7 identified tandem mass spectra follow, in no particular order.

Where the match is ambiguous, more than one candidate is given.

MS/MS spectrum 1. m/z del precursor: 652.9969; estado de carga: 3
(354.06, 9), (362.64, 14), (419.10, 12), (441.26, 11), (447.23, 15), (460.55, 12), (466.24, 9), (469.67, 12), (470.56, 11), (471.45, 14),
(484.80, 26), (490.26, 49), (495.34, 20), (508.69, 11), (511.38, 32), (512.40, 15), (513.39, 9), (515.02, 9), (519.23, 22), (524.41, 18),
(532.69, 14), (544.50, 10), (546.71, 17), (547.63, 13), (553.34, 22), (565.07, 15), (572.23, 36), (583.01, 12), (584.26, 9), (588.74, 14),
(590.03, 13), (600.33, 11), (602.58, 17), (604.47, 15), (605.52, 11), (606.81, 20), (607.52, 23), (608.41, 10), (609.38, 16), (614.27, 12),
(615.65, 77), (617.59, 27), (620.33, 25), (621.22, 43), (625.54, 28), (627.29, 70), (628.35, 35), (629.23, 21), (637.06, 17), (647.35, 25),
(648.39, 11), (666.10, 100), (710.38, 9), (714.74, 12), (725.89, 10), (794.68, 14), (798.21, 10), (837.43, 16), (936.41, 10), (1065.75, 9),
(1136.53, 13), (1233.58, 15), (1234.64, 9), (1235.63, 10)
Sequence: HR(+10)ADHPPAEVTSHAASGAK(+8)
Confidence in the match: secure
Competing matches: -
Calculated mass: 1955.9681 Da | Species: Homo sapiens
Ions assigned:
(354.06, 9) ?, (362.64, 14) b6++, (419.10, 12) y9++, (441.26, 11) y5, (447.23, 15) ?, (460.55, 12) ?, (466.24, 9) ?, (469.67, 12) ?, (470.56, 11) ?, (471.45, 14) ?,
(484.80, 26) ?, (490.26, 49) b4, (495.34, 20) ?, (508.69, 11) ?, (511.38, 32) b9++, (512.40, 15) ?, (513.39, 9) ?, (515.02, 9) ?, (519.23, 22) ?, (524.41, 18) ?,
(532.69, 14) ?, (544.50, 10) ?, (546.71, 17) ?, (547.63, 13) ?, (553.34, 22) ?, (565.07, 15) ?, (572.23, 36) ?, (583.01, 12) ?, (584.26, 9) ?, (588.74, 14) ?,
(590.03, 13) ?, (600.33, 11) ?, (602.58, 17) ?, (604.47, 15) ?, (605.52, 11) ?, (606.81, 20) ?, (607.52, 23) ?, (608.41, 10) ?, (609.38, 16) ?, (614.27, 12) ?,
(615.65, 77) ?, (617.59, 27) y13++, (620.33, 25) ?, (621.22, 43) ?, (625.54, 28) ?, (627.29, 70) b5, (628.35, 35) b5 isotope, (629.23, 21) ?, (637.06, 17) ?, (647.35, 25) ?,
(648.39, 11) ?, (666.10, 100) y14++, (710.38, 9) ?, (714.74, 12) ?, (725.89, 10) ?, (794.68, 14) b15++, (798.21, 10) ?, (837.43, 16) y9, (936.41, 10) y10, (1065.75, 9) ?,
(1136.53, 13) y12, (1233.58, 15) y13, (1234.64, 9) y13 isotope, (1235.63, 10) ?

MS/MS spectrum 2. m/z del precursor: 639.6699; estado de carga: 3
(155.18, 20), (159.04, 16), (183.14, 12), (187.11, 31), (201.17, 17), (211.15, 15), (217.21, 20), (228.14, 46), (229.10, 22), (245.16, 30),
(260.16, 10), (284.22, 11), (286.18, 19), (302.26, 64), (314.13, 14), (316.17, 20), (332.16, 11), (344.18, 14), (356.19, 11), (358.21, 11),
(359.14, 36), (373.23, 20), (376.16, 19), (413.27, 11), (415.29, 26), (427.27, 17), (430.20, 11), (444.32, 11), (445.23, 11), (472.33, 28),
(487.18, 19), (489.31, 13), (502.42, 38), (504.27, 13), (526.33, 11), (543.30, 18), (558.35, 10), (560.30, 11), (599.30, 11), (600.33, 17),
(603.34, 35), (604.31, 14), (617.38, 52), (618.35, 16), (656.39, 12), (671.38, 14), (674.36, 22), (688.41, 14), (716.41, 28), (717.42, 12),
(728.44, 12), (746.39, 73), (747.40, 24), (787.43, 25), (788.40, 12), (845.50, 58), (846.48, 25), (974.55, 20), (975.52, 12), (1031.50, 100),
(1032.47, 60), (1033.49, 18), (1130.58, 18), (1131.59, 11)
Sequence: VQMIMLAVGEVEDSIFK(+8)
Confidence in the match: secure
Competing matches: -
Calculated mass: 1915.9879 Da | Species: Homo sapiens
Ions assigned:
(155.18, 20) y1, (159.04, 16) ?, (183.14, 12) ?, (187.11, 31) ?, (201.17, 17) ?, (211.15, 15) b2-NH3, (217.21, 20) ?, (228.14, 46) b2, (229.10, 22) ?, (245.16, 30) ?,
(260.16, 10) ?, (284.22, 11) y2-H2O, (286.18, 19) ?, (302.26, 64) y2, (314.13, 14) ?, (316.17, 20) ?, (332.16, 11) ?, (344.18, 14) ?, (356.19, 11) ?, (358.21, 11) ?,
(359.14, 36) b3, (373.23, 20) ?, (376.16, 19) ?, (413.27, 11) ?, (415.29, 26) y3, (427.27, 17) ?, (430.20, 11) ?, (444.32, 11) ?, (445.23, 11) ?, (472.33, 28) b4,
(487.18, 19) ?, (489.31, 13) ?, (502.42, 38) y4, (504.27, 13) ?, (526.33, 11) ?, (543.30, 18) ?, (558.35, 10) ?, (560.30, 11) ?, (599.30, 11) ?, (600.33, 17) y5-NH3,
(603.34, 35) b5, (604.31, 14) b5 isotope, (617.38, 52) y5, (618.35, 16) y5 isotope, (656.39, 12) ?, (671.38, 14) ?, (674.36, 22) ?, (688.41, 14) a6, (716.41, 28) b6, (717.42, 12) b6 isotope,
(728.44, 12) y6-H2O, (746.39, 73) y6, (747.40, 24) y6 isotope, (787.43, 25) b7, (788.40, 12) b7 isotope, (845.50, 58) y7, (846.48, 25) y7 isotope, (974.55, 20) y8, (975.52, 12) y8 isotope, (1031.50, 100) y9,
(1032.47, 60) y9 isotope, (1033.49, 18) ?, (1130.58, 18) y10, (1131.59, 11) y10 isotope

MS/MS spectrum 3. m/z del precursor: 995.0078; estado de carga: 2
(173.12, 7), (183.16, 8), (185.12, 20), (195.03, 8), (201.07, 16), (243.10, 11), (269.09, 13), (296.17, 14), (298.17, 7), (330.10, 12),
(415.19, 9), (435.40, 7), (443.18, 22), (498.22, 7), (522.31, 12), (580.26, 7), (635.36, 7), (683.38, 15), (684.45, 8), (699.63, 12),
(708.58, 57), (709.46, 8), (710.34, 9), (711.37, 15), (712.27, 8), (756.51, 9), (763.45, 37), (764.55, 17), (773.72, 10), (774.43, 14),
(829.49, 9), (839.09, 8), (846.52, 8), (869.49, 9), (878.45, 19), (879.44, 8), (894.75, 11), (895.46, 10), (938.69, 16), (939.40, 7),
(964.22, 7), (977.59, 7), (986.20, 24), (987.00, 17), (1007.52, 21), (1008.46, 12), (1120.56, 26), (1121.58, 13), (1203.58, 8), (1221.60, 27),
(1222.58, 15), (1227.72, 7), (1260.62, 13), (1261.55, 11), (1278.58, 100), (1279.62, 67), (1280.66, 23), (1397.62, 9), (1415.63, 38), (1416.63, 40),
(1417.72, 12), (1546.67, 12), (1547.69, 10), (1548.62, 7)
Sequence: ISIEMHGTLEDQLSHLR(+10)
Confidence in the match: secure
Competing matches: -
Calculated mass: 1988.0025 Da | Species: Homo sapiens
Ions assigned:
(173.12, 7) a2, (183.16, 8) b2-H2O, (185.12, 20) y1, (195.03, 8) ?, (201.07, 16) b2, (243.10, 11) ?, (269.09, 13) ?, (296.17, 14) b3-H2O, (298.17, 7) y2, (330.10, 12) ?,
(415.19, 9) a4, (435.40, 7) ?, (443.18, 22) b4, (498.22, 7) ?, (522.31, 12) y4, (580.26, 7) ?, (635.36, 7) y5, (683.38, 15) a6, (684.45, 8) ?, (699.63, 12) ?,
(708.58, 57) y12++, (709.46, 8) ?, (710.34, 9) ?, (711.37, 15) b6, (712.27, 8) b6 isotope, (756.51, 9) ?, (763.45, 37) y6, (764.55, 17) y6 isotope, (773.72, 10) ?, (774.43, 14) ?,
(829.49, 9) y14-H2O++, (839.09, 8) ?, (846.52, 8) b15++, (869.49, 9) b8, (878.45, 19) y7, (879.44, 8) y7 isotope, (894.75, 11) ?, (895.46, 10) ?, (938.69, 16) y16++, (939.40, 7) ?,
(964.22, 7) ?, (977.59, 7) ?, (986.20, 24) parent-H2O++, (987.00, 17) ?, (1007.52, 21) y8, (1008.46, 12) y8 isotope, (1120.56, 26) y9, (1121.58, 13) y9 isotope, (1203.58, 8) y10-H2O, (1221.60, 27) y10,
(1222.58, 15) y10 isotope, (1227.72, 7) ?, (1260.62, 13) y11-H2O, (1261.55, 11) y11-H2O isotope, (1278.58, 100) y11, (1279.62, 67) y11 isotope, (1280.66, 23) ?, (1397.62, 9) y12-H2O, (1415.63, 38) y12, (1416.63, 40) y12 isotope,
(1417.72, 12) ?, (1546.67, 12) y13, (1547.69, 10) y13 isotope, (1548.62, 7) ?

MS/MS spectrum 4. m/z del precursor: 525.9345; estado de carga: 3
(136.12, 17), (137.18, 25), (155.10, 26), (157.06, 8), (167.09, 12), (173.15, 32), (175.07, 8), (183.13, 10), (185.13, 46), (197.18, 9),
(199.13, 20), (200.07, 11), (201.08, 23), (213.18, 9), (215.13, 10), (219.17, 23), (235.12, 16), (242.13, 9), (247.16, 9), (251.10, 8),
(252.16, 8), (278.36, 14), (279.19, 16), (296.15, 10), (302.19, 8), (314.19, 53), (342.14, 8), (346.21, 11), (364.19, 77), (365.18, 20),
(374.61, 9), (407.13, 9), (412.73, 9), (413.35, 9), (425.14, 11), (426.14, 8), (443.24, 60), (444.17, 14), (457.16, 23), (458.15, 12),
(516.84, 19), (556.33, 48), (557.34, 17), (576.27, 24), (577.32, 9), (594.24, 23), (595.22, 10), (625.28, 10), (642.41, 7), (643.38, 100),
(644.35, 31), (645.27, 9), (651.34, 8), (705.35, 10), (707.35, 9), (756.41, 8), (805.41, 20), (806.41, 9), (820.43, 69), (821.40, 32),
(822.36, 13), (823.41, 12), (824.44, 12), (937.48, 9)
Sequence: LIHPDEDISLEER(+10)
Confidence in the match: secure
Competing matches: -
Calculated mass: 1574.7816 Da | Species: Homo sapiens
Ions assigned:
(136.12, 17) ?, (137.18, 25) ?, (155.10, 26) ?, (157.06, 8) ?, (167.09, 12) ?, (173.15, 32) ?, (175.07, 8) ?, (183.13, 10) ?, (185.13, 46) y1, (197.18, 9) ?,
(199.13, 20) a2, (200.07, 11) ?, (201.08, 23) ?, (213.18, 9) ?, (215.13, 10) ?, (219.17, 23) ?, (235.12, 16) ?, (242.13, 9) ?, (247.16, 9) ?, (251.10, 8) ?,
(252.16, 8) ?, (278.36, 14) ?, (279.19, 16) ?, (296.15, 10) y2-H2O, (302.19, 8) ?, (314.19, 53) y2, (342.14, 8) ?, (346.21, 11) b3-H2O, (364.19, 77) b3, (365.18, 20) b3 isotope,
(374.61, 9) ?, (407.13, 9) ?, (412.73, 9) ?, (413.35, 9) ?, (425.14, 11) ?, (426.14, 8) ?, (443.24, 60) y3, (444.17, 14) y3 isotope, (457.16, 23) ?, (458.15, 12) ?,
(516.84, 19) ?, (556.33, 48) y4, (557.34, 17) y4 isotope, (576.27, 24) b5, (577.32, 9) b5 isotope, (594.24, 23) ?, (595.22, 10) ?, (625.28, 10) ?, (642.41, 7) ?, (643.38, 100) y5,
(644.35, 31) y5 isotope, (645.27, 9) ?, (651.34, 8) ?, (705.35, 10) b6, (707.35, 9) ?, (756.41, 8) y6, (805.41, 20) ?, (806.41, 9) ?, (820.43, 69) b7, (821.40, 32) b7 isotope,
(822.36, 13) ?, (823.41, 12) ?, (824.44, 12) ?, (937.48, 9) ?

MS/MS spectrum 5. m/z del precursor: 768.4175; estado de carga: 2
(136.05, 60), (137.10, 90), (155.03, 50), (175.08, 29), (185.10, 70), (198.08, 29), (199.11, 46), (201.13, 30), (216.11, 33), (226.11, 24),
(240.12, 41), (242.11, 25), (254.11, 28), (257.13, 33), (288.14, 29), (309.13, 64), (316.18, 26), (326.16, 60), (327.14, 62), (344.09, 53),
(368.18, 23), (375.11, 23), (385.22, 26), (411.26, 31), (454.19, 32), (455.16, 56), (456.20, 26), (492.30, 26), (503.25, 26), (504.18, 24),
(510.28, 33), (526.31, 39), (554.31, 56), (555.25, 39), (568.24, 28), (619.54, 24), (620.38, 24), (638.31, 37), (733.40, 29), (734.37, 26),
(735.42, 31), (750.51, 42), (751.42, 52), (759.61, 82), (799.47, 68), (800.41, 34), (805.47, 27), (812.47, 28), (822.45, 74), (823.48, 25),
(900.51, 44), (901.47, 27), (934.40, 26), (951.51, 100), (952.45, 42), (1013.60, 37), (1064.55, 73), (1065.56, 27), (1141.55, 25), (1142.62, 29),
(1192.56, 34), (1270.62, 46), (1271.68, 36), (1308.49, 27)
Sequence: QSQQLEALQQQVK(+8)
Confidence in the match: secure
Competing matches: -
Calculated mass: 1534.8195 Da | Species: Homo sapiens
Ions assigned:
(136.05, 60) ?, (137.10, 90) y1-H2O, (155.03, 50) y1, (175.08, 29) ?, (185.10, 70) ?, (198.08, 29) b2-H2O, (199.11, 46) ?, (201.13, 30) ?, (216.11, 33) b2, (226.11, 24) ?,
(240.12, 41) ?, (242.11, 25) ?, (254.11, 28) y2, (257.13, 33) ?, (288.14, 29) ?, (309.13, 64) ?, (316.18, 26) a3, (326.16, 60) b3-H2O, (327.14, 62) ?, (344.09, 53) b3,
(368.18, 23) ?, (375.11, 23) ?, (385.22, 26) ?, (411.26, 31) ?, (454.19, 32) b4-H2O, (455.16, 56) b4-NH3, (456.20, 26) ?, (492.30, 26) y4-H2O, (503.25, 26) ?, (504.18, 24) ?,
(510.28, 33) y4, (526.31, 39) ?, (554.31, 56) ?, (555.25, 39) ?, (568.24, 28) b5-NH3, (619.54, 24) ?, (620.38, 24) ?, (638.31, 37) y5, (733.40, 29) y6-H2O, (734.37, 26) ?,
(735.42, 31) ?, (750.51, 42) ?, (751.42, 52) y6, (759.61, 82) parent-H2O++, (799.47, 68) ?, (800.41, 34) ?, (805.47, 27) y7-NH3, (812.47, 28) ?, (822.45, 74) y7, (823.48, 25) y7 isotope,
(900.51, 44) ?, (901.47, 27) ?, (934.40, 26) y8-NH3, (951.51, 100) y8, (952.45, 42) y8 isotope, (1013.60, 37) ?, (1064.55, 73) y9, (1065.56, 27) y9 isotope, (1141.55, 25) ?, (1142.62, 29) ?,
(1192.56, 34) y10, (1270.62, 46) ?, (1271.68, 36) ?, (1308.49, 27) ?

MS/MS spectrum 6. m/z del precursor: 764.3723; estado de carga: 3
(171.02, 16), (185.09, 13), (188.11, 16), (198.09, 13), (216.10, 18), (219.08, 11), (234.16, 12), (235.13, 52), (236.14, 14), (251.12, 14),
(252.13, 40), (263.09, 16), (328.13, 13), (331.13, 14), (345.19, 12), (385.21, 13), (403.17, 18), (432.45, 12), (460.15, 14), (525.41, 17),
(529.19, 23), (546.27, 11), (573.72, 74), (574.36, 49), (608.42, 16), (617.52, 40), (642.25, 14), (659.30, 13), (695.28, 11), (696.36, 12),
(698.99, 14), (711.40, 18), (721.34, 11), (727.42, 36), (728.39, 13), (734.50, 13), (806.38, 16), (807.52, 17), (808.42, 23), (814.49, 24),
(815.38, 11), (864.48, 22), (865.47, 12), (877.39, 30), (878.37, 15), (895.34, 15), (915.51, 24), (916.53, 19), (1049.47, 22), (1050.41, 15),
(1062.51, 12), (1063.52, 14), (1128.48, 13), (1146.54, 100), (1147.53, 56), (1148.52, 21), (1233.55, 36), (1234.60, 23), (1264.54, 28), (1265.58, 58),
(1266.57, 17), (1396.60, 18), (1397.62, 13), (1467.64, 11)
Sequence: QSFGGSLFAYSPGGAHGMLSSPK(+8)
Confidence in the match: secure
Competing matches: -
Calculated mass: 2290.0932 Da | Species: Homo sapiens
Ions assigned:
(171.02, 16) ?, (185.09, 13) ?, (188.11, 16) a2, (198.09, 13) b2-H2O, (216.10, 18) b2, (219.08, 11) ?, (234.16, 12) y2-H2O, (235.13, 52) y2-NH3, (236.14, 14) ?, (251.12, 14) ?,
(252.13, 40) y2, (263.09, 16) ?, (328.13, 13) ?, (331.13, 14) ?, (345.19, 12) ?, (385.21, 13) ?, (403.17, 18) b4-NH3, (432.45, 12) ?, (460.15, 14) b5-NH3, (525.41, 17) y11++,
(529.19, 23) ?, (546.27, 11) b6-H2O, (573.72, 74) y12++ or b11++, (574.36, 49) ?, (608.42, 16) y13-H2O++, (617.52, 40) y13++, (642.25, 14) ?, (659.30, 13) b7-H2O, (695.28, 11) ?, (696.36, 12) ?,
(698.99, 14) y14++, (711.40, 18) ?, (721.34, 11) ?, (727.42, 36) y7, (728.39, 13) y7 isotope, (734.50, 13) y15++, (806.38, 16) b8-H2O, (807.52, 17) ?, (808.42, 23) ?, (814.49, 24) ?,
(815.38, 11) ?, (864.48, 22) y8 or y17++, (865.47, 12) ?, (877.39, 30) b9-H2O or b18++, (878.37, 15) ?, (895.34, 15) b9, (915.51, 24) ?, (916.53, 19) ?, (1049.47, 22) y11, (1050.41, 15) y11 isotope,
(1062.51, 12) ?, (1063.52, 14) ?, (1128.48, 13) y12-H2O or b11-NH3, (1146.54, 100) y12, (1147.53, 56) y12 isotope, (1148.52, 21) ?, (1233.55, 36) y13, (1234.60, 23) y13 isotope, (1264.54, 28) ?, (1265.58, 58) ?,
(1266.57, 17) ?, (1396.60, 18) y14, (1397.62, 13) y14 isotope, (1467.64, 11) y15

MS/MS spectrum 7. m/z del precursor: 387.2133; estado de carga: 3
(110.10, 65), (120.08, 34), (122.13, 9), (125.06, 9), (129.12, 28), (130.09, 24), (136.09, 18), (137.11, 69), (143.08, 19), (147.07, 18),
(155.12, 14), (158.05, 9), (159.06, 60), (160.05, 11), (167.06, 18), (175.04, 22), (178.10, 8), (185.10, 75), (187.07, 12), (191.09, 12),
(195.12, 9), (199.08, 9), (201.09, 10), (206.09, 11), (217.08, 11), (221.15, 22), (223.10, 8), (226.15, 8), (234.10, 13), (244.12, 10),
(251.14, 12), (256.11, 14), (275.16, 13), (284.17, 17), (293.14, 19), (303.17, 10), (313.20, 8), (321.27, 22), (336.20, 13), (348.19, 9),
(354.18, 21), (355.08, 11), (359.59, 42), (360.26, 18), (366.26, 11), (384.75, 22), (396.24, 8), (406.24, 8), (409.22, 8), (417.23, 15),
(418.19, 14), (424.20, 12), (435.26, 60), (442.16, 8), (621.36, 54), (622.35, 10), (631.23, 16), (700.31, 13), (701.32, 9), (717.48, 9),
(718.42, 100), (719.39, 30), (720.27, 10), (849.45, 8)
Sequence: K(+8)SSMPWNK(+8)R(+10)
Confidence in the match: secure
Competing matches: -
Calculated mass: 1158.6178 Da | Species: Homo sapiens
Ions assigned:
(110.10, 65) ?, (120.08, 34) ?, (122.13, 9) ?, (125.06, 9) ?, (129.12, 28) ?, (130.09, 24) ?, (136.09, 18) ?, (137.11, 69) ?, (143.08, 19) ?, (147.07, 18) ?,
(155.12, 14) ?, (158.05, 9) ?, (159.06, 60) immonium W, (160.05, 11) ?, (167.06, 18) ?, (175.04, 22) ?, (178.10, 8) ?, (185.10, 75) y1, (187.07, 12) ?, (191.09, 12) ?,
(195.12, 9) ?, (199.08, 9) ?, (201.09, 10) ?, (206.09, 11) ?, (217.08, 11) ?, (221.15, 22) ?, (223.10, 8) ?, (226.15, 8) ?, (234.10, 13) ?, (244.12, 10) ?,
(251.14, 12) ?, (256.11, 14) ?, (275.16, 13) ?, (284.17, 17) ?, (293.14, 19) b3-H2O, (303.17, 10) ?, (313.20, 8) ?, (321.27, 22) y2, (336.20, 13) ?, (348.19, 9) ?,
(354.18, 21) ?, (355.08, 11) ?, (359.59, 42) y5++, (360.26, 18) ?, (366.26, 11) ?, (384.75, 22) ?, (396.24, 8) ?, (406.24, 8) ?, (409.22, 8) ?, (417.23, 15) y3-H2O,
(418.19, 14) ?, (424.20, 12) b4-H2O, (435.26, 60) y3, (442.16, 8) b4, (621.36, 54) y4, (622.35, 10) y4 isotope, (631.23, 16) ?, (700.31, 13) ?, (701.32, 9) ?, (717.48, 9) ?,
(718.42, 100) y5, (719.39, 30) y5 isotope, (720.27, 10) ?, (849.45, 8) y6

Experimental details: The material is from Homo sapiens. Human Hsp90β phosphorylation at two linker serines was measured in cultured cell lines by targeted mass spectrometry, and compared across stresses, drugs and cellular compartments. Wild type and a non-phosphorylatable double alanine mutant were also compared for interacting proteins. What were the spectra measured on? Orbitrap Fusion. Fragment masses are of low resolution, good to about 0.5 m/z.